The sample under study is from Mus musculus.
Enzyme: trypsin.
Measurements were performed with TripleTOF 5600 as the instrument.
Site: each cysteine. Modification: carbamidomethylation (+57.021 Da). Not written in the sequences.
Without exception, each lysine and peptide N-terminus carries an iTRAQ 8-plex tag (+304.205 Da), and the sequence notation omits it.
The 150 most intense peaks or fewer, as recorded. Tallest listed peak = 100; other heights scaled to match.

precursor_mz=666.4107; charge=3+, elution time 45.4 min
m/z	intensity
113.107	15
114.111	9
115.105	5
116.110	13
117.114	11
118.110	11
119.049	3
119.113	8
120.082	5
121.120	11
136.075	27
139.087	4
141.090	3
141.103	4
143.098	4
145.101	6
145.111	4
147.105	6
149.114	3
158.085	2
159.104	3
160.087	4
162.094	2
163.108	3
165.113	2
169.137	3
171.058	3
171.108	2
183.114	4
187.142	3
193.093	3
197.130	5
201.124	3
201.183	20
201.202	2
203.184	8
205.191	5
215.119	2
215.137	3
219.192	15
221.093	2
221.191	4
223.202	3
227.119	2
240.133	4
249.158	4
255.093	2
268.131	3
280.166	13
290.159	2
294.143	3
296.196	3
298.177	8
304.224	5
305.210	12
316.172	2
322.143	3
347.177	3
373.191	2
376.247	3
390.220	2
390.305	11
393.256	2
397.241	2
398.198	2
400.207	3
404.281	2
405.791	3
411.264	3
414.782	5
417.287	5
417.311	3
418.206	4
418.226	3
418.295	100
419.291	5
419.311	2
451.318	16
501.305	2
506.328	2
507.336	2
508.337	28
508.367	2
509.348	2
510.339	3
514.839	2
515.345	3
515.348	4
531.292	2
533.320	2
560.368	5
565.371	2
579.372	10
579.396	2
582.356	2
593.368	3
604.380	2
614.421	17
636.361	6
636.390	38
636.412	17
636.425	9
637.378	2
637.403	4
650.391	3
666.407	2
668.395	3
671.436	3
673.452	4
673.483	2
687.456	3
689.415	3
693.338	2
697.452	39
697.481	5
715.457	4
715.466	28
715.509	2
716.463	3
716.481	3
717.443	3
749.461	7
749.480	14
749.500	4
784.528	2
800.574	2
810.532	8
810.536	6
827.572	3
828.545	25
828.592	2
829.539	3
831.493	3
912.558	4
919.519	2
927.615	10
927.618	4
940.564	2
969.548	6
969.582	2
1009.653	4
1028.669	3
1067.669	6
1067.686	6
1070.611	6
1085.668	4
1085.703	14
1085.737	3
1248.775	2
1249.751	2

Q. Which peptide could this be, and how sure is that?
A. IPVTIVTGYLGAGK - 0.99

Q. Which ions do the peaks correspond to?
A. 113.107 -> reporter ion; 114.111 -> reporter ion; 115.105 -> reporter ion; 116.110 -> reporter ion; 117.114 -> reporter ion; 118.110 -> reporter ion; 119.113 -> reporter ion; 121.120 -> reporter ion; 136.075 -> imm(Y); 183.114 -> int VT-H2O; 187.142 -> int TI-CO; 197.130 -> int PV; 201.124 -> int VT; 215.137 -> int TI; 221.093 -> int GY; 280.166 -> int PVT-H2O; 298.177 -> int PVT; 305.210 -> whole tag; 390.305 -> a1+; 418.295 -> b1+; 451.318 -> y1+; 508.337 -> y2+; 515.348 -> b2+; 579.372 -> y3+; 614.421 -> b3+; 636.390 -> y4+; 666.407 -> prec+++; 697.452 -> b4-H2O+; 715.466 -> b4+; 716.463 -> b4+ isotope; 749.480 -> y5+; 810.536 -> b5-H2O+; 828.545 -> b5+; 912.558 -> y6+; 927.618 -> b6+; 969.548 -> y7+; 1028.669 -> b7+; 1067.669 -> b8-H2O+; 1070.611 -> y8+; 1085.703 -> b8+

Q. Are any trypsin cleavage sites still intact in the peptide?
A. Count: 0.

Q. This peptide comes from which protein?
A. Zinc-regulated GTPase metalloprotein activator 1 (Zng1, Q8VEH6), residues 40 to 53.

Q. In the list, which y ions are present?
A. y1, y2, y3, y4, y5, y6, y7 and y8.